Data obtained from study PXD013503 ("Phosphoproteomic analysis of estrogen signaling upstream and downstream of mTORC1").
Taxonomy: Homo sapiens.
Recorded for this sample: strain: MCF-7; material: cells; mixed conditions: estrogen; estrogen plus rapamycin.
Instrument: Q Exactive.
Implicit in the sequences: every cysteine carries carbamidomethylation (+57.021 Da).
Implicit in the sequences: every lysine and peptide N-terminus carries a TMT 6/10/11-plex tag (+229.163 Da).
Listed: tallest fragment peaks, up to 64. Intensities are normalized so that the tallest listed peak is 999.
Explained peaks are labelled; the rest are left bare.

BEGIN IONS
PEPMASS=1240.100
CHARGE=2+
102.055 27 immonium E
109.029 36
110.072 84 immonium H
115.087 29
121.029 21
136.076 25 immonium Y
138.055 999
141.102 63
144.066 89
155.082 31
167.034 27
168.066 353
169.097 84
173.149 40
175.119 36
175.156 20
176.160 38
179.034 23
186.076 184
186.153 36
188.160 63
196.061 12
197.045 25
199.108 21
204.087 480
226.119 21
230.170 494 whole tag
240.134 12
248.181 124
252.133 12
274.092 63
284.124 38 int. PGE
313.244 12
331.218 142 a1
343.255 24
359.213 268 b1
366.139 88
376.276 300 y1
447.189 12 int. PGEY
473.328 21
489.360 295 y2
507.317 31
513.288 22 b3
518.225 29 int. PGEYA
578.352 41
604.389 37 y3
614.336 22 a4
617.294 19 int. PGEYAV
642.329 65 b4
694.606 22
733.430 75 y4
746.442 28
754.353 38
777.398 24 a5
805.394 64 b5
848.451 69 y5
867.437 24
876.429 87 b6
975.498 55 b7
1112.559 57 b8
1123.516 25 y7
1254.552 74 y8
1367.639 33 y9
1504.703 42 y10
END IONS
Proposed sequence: EPGEYAVHIMCDDEDIK
Conf.: very high
Could also be: none found
Monoisotopic mass: 2478.1813 Da | Intensity explained: 43% | Taxon: Homo sapiens